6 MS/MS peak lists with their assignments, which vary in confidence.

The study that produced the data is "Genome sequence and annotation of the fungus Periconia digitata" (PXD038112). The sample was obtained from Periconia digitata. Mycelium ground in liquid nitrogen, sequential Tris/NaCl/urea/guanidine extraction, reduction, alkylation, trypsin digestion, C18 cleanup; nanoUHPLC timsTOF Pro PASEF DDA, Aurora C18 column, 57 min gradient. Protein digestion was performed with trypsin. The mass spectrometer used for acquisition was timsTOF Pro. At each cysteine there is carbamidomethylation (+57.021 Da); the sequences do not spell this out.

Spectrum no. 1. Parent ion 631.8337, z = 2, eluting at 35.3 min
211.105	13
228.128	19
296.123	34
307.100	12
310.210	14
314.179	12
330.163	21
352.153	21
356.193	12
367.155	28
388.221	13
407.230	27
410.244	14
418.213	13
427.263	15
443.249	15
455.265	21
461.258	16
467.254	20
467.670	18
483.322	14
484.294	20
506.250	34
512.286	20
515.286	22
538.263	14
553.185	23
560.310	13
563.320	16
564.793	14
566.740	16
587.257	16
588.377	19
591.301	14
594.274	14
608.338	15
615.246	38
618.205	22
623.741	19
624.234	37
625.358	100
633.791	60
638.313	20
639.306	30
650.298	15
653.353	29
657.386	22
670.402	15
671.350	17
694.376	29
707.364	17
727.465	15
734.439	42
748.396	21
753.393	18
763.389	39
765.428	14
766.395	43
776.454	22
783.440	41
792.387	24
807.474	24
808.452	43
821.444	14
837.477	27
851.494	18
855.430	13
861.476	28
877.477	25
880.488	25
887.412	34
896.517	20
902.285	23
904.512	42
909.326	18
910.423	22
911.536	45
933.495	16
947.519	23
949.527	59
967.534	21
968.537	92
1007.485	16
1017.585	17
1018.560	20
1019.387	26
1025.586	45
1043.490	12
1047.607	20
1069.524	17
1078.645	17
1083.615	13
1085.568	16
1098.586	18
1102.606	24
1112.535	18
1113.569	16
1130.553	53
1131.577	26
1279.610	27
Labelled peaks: y2+ +YN at 296.123 | y3+ +A at 367.155 | y6+ +ASL at 638.313 | b4+ at 455.265 | b5+ +G at 512.286 | b6+ +I at 625.358 | b8+ +AS at 783.440 | b9+ +L at 896.517 | y11-H2O+ at 1131.577 | b2-NH3+ at 211.105 | b6-NH3+ at 608.338 | b8-H2O+ at 765.428 | b8-NH3+ at 766.395 | a3+ at 314.179 | a4+ at 427.263
Possible peptides: {"INNLGIASLAYN": "99%"}
PTMs: none; Formula: C56H91N15O18; Explained intensity: 17%; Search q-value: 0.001; Protein: Mitochondrial outer membrane protein porin (PDIGIT_LOCUS11759, A0A9W4XNQ1); Location: 253-264

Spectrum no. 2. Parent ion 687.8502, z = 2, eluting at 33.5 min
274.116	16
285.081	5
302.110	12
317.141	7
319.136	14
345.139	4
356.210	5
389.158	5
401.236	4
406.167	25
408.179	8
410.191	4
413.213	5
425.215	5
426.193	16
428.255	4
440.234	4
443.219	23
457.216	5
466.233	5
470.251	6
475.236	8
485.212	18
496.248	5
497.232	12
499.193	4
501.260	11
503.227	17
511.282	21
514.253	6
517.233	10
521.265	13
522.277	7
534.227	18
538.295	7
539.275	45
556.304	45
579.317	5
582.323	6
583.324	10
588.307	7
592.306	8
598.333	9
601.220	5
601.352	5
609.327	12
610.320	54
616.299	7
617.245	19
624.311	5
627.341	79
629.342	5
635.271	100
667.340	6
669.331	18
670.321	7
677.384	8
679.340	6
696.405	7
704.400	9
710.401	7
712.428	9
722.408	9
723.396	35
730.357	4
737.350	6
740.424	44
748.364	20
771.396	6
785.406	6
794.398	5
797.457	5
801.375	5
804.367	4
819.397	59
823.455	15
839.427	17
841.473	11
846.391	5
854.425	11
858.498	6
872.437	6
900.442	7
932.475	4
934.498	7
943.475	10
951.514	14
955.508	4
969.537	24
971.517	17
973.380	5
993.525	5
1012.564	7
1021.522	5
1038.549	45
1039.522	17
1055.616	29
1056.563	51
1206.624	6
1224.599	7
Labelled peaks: y2+ +WN at 319.136 | y3+ +S at 406.167 | y4+ +Q at 534.227 | y5+ +T at 635.271 | y6+ +I at 748.364 | y7+ +A at 819.397 | y8+ +I at 932.475 | b5+ at 443.219 | b6+ +I at 556.304 | b7+ +A at 627.341 | b8+ +I at 740.424 | b9+ +T at 841.473 | b10+ +Q at 969.537 | b11+ +S at 1056.563 | y2-NH3+ at 302.110 | y6-H2O+ at 730.357 | y7-H2O+ at 801.375 | b5-H2O+ at 425.215 | b5-NH3+ at 426.193 | b6-H2O+ at 538.295 | b6-NH3+ at 539.275 | b7-H2O+ at 609.327 | b7-NH3+ at 610.320 | b8-H2O+ at 722.408 | b8-NH3+ at 723.396 | b9-H2O+ at 823.455 | b10-H2O+ at 951.514 | b11-H2O+ at 1038.549 | b11-NH3+ at 1039.522 | a8+ at 712.428 | p-NH3++ at 679.340 | internal SW at 274.116 | internal TQS at 317.141
Possible peptides: {"ALSNGIAITQSWN": "99%"}
PTMs: none; Formula: C60H95N17O20; Explained intensity: 62%; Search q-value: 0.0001; Protein: Mitochondrial outer membrane protein porin (PDIGIT_LOCUS11759, A0A9W4XNQ1); Location: 77-89

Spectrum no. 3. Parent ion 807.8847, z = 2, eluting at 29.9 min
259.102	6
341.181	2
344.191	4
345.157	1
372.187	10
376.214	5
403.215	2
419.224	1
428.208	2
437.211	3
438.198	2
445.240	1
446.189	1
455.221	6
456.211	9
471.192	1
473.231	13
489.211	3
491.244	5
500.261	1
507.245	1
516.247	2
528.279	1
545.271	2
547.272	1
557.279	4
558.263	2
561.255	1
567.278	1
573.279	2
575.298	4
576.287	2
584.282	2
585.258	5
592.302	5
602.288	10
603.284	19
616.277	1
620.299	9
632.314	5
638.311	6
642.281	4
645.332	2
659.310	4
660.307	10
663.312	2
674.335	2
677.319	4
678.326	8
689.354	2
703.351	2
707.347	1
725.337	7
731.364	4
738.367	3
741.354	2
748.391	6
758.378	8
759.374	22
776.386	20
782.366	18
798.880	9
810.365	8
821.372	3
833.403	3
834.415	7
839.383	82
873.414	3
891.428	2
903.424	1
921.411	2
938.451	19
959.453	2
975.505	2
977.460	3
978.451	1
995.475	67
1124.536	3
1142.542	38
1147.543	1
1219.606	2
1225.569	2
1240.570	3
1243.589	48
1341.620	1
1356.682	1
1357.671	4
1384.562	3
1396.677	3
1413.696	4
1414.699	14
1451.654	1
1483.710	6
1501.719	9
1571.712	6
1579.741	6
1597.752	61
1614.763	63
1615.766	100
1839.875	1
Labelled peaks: y3+ +TQK at 376.214 | y4+ +D at 491.244 | y5+ +F at 638.311 | y6+ +S at 725.337 | y7+ +G at 782.366 | y8+ +G at 839.383 | y9+ +V at 938.451 | y10+ +G at 995.475 | y11+ +F at 1142.542 | y12+ +T at 1243.589 | y13+ +L at 1356.682 | y14+ +G at 1413.696 | y14++ at 707.347 | b3+ +NSG at 259.102 | b4+ +L at 372.187 | b5+ +T at 473.231 | b6+ +F at 620.299 | b7+ +G at 677.319 | b8+ +V at 776.386 | b9+ +G at 833.403 | b11+ +GS at 977.460 | b12+ +F at 1124.536 | y8-H2O+ at 821.372 | y9-NH3+ at 921.411 | y10-NH3+ at 978.451 | y12-H2O+ at 1225.569 | y14-NH3+ at 1396.677 | y15-NH3+ at 1483.710 | b5-H2O+ at 455.221 | b5-NH3+ at 456.211 | b6-H2O+ at 602.288 | b6-NH3+ at 603.284 | b7-H2O+ at 659.310 | b8-H2O+ at 758.378 | b8-NH3+ at 759.374 | b10-NH3+ at 873.414 | b11-H2O+ at 959.453 | b15-NH3+ at 1451.654 | a4+ at 344.191 | a5+ at 445.240 | a6+ at 592.302 | a8+ at 748.391 | p-H2O++ at 798.880 | p+ at 1614.763 | internal GLTF at 419.224 | p+ isotope at 1615.766
Possible peptides: {"NSGLTFGVGGSFDTQK": "99%"}
PTMs: none; Formula: C70H107N19O25; Explained intensity: 74%; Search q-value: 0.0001; Protein: Mitochondrial outer membrane protein porin (PDIGIT_LOCUS11759, A0A9W4XNQ1); Location: 268-283

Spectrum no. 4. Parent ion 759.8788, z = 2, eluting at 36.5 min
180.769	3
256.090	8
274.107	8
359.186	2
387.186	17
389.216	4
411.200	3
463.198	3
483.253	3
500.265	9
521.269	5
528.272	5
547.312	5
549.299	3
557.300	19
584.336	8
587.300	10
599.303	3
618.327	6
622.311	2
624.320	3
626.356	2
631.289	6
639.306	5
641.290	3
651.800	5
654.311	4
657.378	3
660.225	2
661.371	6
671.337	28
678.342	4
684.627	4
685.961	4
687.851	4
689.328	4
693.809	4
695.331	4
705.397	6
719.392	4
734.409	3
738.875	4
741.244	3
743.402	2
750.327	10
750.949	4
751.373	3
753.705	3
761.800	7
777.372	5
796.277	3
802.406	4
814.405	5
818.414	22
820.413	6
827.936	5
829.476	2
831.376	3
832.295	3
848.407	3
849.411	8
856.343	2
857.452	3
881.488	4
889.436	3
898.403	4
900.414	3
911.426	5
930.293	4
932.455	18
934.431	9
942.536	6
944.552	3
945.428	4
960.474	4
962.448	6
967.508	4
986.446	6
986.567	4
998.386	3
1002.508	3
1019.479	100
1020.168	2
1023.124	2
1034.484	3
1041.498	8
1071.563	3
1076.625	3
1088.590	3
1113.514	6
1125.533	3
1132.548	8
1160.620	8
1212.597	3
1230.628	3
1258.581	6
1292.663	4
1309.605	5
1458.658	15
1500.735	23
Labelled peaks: y4+ at 389.216 | y6+ +PA at 557.300 | y7+ +N at 671.337 | y8+ +F at 818.414 | y9+ +N at 932.455 | y10+ +S at 1019.479 | y11+ +L at 1132.548 | y13++ +EL at 687.851 | b2+ +[+43.0058]-TE at 274.107 | b3+ +L at 387.186 | b4+ +L at 500.265 | b5+ +S at 587.300 | b7+ +NF at 848.407 | b8+ +N at 962.448 | b12+ at 1258.581 | y7-NH3+ at 654.311 | b2-H2O+ at 256.090 | b7-NH3+ at 831.376 | b8-NH3+ at 945.428 | b9-H2O+ at 1041.498 | b10-NH3+ at 1113.514 | a3+ at 359.186 | a7+ at 820.413 | p-NH3++ at 751.373
Possible peptides: {"[+43.0058]-TELLSNFNPAAGNK": "90%"}
PTMs: carbamylation on the N-terminus; Formula: C65H103N19O23; Explained intensity: 48%; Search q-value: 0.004; Protein: Mitochondrial outer membrane protein porin (PDIGIT_LOCUS11759, A0A9W4XNQ1); Location: 110-123

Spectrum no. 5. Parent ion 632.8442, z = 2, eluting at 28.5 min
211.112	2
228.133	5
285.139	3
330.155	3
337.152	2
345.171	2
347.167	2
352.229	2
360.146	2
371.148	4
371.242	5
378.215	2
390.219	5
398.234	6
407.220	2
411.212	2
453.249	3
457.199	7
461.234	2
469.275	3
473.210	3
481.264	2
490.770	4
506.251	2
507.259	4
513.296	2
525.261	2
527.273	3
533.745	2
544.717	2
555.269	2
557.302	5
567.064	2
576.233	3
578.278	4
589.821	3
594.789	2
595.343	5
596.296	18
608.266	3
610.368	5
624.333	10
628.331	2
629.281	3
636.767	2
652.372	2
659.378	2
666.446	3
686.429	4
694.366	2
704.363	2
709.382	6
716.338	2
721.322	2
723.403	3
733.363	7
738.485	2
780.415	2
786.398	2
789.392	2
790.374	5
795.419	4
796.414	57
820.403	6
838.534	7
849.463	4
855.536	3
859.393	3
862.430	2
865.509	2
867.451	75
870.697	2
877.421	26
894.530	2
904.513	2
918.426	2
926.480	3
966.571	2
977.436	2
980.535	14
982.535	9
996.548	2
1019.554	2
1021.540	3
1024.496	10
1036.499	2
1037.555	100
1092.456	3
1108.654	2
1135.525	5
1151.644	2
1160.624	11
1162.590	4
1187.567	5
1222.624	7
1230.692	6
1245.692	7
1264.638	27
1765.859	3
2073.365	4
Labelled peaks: y4+ at 525.261 | y5+ +A at 596.296 | y6+ +L at 709.382 | y7+ +S at 796.414 | y8+ +A at 867.451 | y9+ +I at 980.535 | y9++ at 490.770 | y10+ +G at 1037.555 | b2+ +NL at 228.133 | b4+ +GI at 398.234 | b5+ +A at 469.275 | y3-NH3+ at 345.171 | y10-H2O+ at 1019.554 | b8-NH3+ at 723.403 | p-NH3++ at 624.333
Possible peptides: {"NLGIASLAYNTK": "99%"}
PTMs: none; Formula: C56H93N15O18; Explained intensity: 48%; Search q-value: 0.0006; Protein: Mitochondrial outer membrane protein porin (PDIGIT_LOCUS11759, A0A9W4XNQ1); Location: 255-266

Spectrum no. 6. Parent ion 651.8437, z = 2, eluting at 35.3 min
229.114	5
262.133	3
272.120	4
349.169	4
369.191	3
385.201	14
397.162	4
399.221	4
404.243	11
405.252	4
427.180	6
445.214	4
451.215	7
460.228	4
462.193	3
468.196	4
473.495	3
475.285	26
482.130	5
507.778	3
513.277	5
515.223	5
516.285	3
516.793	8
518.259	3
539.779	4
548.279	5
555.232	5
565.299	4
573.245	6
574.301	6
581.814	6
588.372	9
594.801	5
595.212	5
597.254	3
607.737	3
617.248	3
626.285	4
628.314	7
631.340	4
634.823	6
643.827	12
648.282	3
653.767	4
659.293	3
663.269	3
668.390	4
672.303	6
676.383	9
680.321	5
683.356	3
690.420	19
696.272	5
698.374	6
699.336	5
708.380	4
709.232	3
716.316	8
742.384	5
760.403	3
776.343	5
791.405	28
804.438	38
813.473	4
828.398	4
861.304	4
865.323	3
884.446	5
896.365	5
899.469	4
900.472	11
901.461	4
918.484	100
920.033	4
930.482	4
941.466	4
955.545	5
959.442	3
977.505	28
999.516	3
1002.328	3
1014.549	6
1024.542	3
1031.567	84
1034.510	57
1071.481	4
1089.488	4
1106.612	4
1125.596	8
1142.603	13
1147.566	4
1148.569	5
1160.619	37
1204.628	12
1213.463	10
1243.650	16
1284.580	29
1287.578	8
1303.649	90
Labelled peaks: y4+ at 404.243 | y5+ +A at 475.285 | y6+ +L at 588.372 | y8+ +DT at 804.438 | y9+ +N at 918.484 | y10+ +L at 1031.567 | y10++ at 516.285 | y11+ +E at 1160.619 | b2+ +[+43.0058]-VE at 272.120 | b3+ +L at 385.201 | b7+ at 828.398 | y9-H2O+ at 900.472 | y9-NH3+ at 901.461 | y10-NH3+ at 1014.549 | y10-NH3++ at 507.778 | y11-H2O+ at 1142.603 | b5-NH3+ at 597.254
Possible peptides: {"[+43.0058]-VELNDTLASGLK": "75%", "none of these": "25%"}